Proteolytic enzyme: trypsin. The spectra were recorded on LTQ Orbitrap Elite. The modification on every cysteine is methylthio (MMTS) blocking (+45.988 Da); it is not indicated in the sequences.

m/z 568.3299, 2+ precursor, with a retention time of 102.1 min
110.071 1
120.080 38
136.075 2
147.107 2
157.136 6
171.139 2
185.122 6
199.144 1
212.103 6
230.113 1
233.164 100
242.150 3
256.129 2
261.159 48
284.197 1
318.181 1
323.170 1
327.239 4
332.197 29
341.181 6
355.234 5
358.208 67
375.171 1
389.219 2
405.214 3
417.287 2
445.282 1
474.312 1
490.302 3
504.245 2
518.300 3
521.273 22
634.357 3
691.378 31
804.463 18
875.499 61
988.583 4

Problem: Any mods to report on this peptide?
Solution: Nope.

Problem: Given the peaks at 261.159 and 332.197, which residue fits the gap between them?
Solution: The gap equals 71.038 and corresponds to alanine (A), which has a residue mass of 71.037.

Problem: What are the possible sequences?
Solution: FIALGIYPNK
Posterior probability: 99%
Other candidates: none in contention

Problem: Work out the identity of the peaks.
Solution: 120.08 is immonium F, 136.08 is immonium Y, 212.10 is internal-PN, 233.16 is a2, 242.15 is internal-ALG, 261.16 is b2, 284.20 is internal-LGI, 332.20 is b3, 341.18 is y3-NH3, 355.23 is internal-IALG, 358.21 is y3, 417.29 is a4, 445.28 is b4, 504.25 is y4-NH3, 521.27 is y4, 634.36 is y5, 691.38 is y6, 804.46 is y7, 875.50 is b8, 988.58 is y9